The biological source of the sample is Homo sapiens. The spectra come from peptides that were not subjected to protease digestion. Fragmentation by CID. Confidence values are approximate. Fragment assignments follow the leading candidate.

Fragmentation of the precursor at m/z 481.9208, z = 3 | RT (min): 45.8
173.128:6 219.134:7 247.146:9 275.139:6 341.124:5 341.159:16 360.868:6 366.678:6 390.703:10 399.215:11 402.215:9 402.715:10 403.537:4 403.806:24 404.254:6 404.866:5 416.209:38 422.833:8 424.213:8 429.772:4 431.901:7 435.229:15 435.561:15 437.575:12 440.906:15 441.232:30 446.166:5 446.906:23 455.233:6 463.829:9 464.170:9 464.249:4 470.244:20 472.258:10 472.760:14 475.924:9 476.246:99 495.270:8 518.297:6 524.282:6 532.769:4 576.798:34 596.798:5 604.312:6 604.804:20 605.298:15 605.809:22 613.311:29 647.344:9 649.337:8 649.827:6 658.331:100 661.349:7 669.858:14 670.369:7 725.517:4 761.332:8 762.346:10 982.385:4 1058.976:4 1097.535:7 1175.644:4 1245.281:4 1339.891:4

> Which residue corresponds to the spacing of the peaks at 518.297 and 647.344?
Gap of 129.047 observed, consistent with residue mass 129.043 for glutamate (E).

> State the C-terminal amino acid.
S (serine).

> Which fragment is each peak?
ion	m/z
y11++	658.331
prec-NH3+++	476.246
y10++	576.798
b10++	613.311
b10-NH3++	604.804
b11++	669.858
b6++	399.215
b6-NH3++	390.703
prec-H2O+++	475.924
y6	647.344
y9++	495.270
y11-H2O++	649.337
b11-NH3++	661.349
y2	219.134
b9	1097.535
b2-NH3	275.139
b10-H2O++	604.312
b3	455.233
y4	404.254
y5	518.297
y11-NH3++	649.827

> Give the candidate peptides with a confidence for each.
1. KYYKVDENGKIS [99%]

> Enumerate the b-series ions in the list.
b3, b6, b9, b10 and b11.

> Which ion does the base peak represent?
m/z 658.331 is identified as y11++, representing the last 11 residues (YYKVDENGKIS), charge 2+.

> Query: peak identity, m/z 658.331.
The annotation at m/z 658.331 is y11++, which stands for the last 11 residues (YYKVDENGKIS), charge 2+.

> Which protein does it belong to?
Ubiquitin-ribosomal protein eS31 fusion protein (RPS27A, P62979), residues 104 to 115.